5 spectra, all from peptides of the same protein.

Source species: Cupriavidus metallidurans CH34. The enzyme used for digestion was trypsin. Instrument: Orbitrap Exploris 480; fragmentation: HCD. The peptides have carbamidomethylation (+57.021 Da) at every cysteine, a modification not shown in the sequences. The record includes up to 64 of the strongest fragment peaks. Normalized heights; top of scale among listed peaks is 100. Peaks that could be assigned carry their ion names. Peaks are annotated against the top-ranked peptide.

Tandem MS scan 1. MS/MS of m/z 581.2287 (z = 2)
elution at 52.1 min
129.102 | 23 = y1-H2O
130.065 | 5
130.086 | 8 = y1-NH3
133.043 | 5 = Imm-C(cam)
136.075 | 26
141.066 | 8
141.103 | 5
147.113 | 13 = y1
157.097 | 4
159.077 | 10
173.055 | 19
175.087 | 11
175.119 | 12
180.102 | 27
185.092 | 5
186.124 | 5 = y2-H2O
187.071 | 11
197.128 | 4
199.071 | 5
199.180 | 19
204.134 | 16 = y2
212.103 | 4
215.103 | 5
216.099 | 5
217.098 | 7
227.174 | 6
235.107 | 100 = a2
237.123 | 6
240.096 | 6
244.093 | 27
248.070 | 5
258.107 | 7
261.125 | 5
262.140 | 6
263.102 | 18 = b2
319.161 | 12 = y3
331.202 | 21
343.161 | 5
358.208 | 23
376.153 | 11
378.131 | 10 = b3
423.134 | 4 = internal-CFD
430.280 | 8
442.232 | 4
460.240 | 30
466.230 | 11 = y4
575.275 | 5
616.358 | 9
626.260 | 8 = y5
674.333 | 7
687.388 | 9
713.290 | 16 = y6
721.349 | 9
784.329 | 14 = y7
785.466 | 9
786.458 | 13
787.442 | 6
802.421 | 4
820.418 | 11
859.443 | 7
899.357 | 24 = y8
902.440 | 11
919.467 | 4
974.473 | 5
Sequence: DFDASCFDGK (confident, 99%)
Probably co-isolated: LM[Oxidation]DIVDPTDK (2+, m/z 581.79): 261.125 b2, 262.140 y2, 376.153 b3, 460.240 y4, 674.333 y6, 902.440 y8

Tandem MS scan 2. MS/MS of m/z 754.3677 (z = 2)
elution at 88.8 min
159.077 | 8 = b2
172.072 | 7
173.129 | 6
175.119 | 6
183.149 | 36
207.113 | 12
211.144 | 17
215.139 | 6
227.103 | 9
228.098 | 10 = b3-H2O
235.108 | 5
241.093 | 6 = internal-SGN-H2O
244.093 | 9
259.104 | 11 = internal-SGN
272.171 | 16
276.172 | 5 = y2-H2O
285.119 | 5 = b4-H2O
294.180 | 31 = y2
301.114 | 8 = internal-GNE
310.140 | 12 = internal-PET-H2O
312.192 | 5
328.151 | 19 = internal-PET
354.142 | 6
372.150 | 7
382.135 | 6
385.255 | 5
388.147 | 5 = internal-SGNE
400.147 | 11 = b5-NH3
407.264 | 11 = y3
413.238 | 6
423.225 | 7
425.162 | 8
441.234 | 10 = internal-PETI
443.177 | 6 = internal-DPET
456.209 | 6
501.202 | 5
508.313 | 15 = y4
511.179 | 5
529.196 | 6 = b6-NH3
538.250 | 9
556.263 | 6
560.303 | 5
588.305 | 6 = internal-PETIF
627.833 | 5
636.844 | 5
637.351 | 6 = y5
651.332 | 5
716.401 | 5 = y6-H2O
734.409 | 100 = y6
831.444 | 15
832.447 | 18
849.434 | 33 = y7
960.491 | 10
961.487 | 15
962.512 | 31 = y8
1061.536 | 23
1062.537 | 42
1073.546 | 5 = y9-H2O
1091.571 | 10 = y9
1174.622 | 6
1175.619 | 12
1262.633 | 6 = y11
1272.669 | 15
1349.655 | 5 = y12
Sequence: ASSGNELDPETIFK (confident, 99%)
Probably co-isolated: YAPLTEGNQFLPR (2+, m/z 753.39): 175.119 y1, 235.108 b2, 272.171 y2, 385.255 y3, 831.444 y7, 960.491 y8, 1061.536 y9, 1174.622 y10

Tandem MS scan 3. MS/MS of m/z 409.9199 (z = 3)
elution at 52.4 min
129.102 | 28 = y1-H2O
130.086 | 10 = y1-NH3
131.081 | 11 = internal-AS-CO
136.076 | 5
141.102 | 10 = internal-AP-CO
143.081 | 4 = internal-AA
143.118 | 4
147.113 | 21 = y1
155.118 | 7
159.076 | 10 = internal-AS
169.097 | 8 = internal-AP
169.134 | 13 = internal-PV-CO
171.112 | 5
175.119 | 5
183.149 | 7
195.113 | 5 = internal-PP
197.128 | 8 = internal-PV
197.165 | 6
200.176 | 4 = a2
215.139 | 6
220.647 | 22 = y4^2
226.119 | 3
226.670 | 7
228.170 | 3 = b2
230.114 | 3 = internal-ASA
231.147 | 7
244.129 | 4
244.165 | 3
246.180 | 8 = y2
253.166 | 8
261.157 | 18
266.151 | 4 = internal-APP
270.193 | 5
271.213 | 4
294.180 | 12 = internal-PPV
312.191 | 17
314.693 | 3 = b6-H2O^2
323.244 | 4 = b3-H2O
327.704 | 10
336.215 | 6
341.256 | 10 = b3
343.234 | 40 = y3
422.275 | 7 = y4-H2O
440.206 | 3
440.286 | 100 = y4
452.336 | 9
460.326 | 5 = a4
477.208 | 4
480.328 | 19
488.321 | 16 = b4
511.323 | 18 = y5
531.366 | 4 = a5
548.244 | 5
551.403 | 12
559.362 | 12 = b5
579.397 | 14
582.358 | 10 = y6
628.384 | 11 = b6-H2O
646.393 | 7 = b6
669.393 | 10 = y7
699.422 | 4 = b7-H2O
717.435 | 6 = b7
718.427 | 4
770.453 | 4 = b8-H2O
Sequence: KVIFASAAPPVK (confident, 99%)

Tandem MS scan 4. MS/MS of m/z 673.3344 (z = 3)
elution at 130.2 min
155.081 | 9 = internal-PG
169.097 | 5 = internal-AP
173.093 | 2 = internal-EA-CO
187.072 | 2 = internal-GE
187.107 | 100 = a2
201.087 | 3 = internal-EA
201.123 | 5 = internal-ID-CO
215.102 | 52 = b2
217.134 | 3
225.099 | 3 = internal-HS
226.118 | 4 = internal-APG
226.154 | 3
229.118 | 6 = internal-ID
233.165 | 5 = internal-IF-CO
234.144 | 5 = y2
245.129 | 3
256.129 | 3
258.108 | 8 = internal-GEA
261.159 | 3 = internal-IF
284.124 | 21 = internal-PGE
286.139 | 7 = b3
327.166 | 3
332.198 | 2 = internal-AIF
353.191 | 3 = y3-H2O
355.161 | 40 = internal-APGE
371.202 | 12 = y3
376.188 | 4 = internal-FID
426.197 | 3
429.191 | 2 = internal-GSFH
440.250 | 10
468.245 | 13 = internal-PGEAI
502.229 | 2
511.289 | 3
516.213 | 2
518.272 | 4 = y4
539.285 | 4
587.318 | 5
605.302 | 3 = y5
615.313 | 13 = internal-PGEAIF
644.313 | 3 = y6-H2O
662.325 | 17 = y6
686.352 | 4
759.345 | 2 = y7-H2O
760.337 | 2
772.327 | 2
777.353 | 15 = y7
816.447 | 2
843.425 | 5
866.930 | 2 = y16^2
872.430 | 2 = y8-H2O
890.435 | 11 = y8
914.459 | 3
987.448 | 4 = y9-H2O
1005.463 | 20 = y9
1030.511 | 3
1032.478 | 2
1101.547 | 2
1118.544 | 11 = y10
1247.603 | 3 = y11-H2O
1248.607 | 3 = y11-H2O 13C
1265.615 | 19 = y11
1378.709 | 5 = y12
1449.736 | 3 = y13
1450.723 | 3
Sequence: DVAPGEAIFIDLDGSFHSK (confident, 99%)

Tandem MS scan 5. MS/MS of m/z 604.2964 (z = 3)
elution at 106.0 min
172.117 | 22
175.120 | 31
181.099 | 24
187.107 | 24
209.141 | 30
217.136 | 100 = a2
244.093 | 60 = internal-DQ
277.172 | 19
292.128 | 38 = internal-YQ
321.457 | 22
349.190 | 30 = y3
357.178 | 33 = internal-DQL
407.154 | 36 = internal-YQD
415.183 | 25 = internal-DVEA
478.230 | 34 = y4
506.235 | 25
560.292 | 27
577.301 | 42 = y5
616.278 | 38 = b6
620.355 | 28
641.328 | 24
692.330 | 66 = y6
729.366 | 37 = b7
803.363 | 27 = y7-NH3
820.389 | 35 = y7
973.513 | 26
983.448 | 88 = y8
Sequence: MIGADQLVYQDVEAMK (confident, 99%)

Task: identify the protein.
Amidophosphoribosyltransferase (purF, Q1LKI9).

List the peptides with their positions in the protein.
ASSGNELDPETIFK (143-156), DVAPGEAIFIDLDGSFHSK (224-242), KVIFASAAPPVK (390-401), MIGADQLVYQDVEAMK (429-444), DFDASCFDGK (456-465).

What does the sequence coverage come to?
The covered part amounts to 71 of 510 residues (14%).